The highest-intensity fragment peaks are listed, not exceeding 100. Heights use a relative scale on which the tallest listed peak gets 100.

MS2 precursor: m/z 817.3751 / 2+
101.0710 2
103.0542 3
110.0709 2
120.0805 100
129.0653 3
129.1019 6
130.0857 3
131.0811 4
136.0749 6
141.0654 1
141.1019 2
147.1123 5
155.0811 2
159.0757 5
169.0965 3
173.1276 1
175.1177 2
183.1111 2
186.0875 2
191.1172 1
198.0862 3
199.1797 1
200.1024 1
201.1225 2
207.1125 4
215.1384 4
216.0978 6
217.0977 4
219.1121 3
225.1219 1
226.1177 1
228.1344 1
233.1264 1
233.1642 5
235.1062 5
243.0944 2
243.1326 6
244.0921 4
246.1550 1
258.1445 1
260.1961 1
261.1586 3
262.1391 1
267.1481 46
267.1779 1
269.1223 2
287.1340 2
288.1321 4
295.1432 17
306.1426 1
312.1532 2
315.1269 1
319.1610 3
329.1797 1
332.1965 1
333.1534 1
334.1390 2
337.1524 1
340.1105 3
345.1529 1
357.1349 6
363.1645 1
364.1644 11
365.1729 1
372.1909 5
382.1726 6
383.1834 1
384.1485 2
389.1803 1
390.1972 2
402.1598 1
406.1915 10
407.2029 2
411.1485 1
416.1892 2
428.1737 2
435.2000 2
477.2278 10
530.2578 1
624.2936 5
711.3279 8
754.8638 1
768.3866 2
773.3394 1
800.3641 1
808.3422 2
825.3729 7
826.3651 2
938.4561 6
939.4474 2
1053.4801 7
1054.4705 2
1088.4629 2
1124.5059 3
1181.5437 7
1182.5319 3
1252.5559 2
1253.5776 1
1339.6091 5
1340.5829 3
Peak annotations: 147.1123: y(1) +K, 262.1391: y(2) +D, 319.1610: y(3) +G, 406.1915: y(4) +S, 477.2278: y(5) +A, 624.2936: y(6) +F, 711.3279: y(7) +S, 825.3729: y(8) +N, 938.4561: y(9) +L, 1053.4801: y(10) +D, 1124.5059: y(11) +A, 1181.5437: y(12) +G, 1339.6091: y(14) +SA, 295.1432: b(2) +FF, 382.1726: b(3) +S, 129.1019: y(1)-H2O, 130.0857: y(1)-NH3, 808.3422: y(8)-NH3, 364.1644: b(3)-H2O, 435.2000: b(4)-H2O, 267.1481: a(2), 101.0710: int. AG-CO, 129.0653: int. AG, 131.0811: int. SA-CO, 141.0654: int. SA-H2O, 159.0757: int. SA, 191.1172: int. FA-CO, 198.0862: int. SAG-H2O, 200.1024: int. AGA, 207.1125: int. FS-CO, 216.0978: int. SAG, 217.0977: int. FS-H2O, 219.1121: int. FA, 228.1344: int. LN, 235.1062: int. FS, 244.0921: int. GAD, 287.1340: int. SAGA, 288.1321: int. FSA-H2O, 306.1426: int. FSA, 315.1269: int. AGAD, 363.1645: int. FSAG, 120.0805: imm(F)
Shortlist: {"FFSAGADLNSFASGDK": "almost certain"}
Modified residues: none
Precursor mass error: -3.9 ppm
Explained intensity: 73%
Cleavages seen: 14 of 15
Residues whose order the peaks leave open: none

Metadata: The protease here was trypsin. Precursors were fragmented using HCD; instrument: Q Exactive.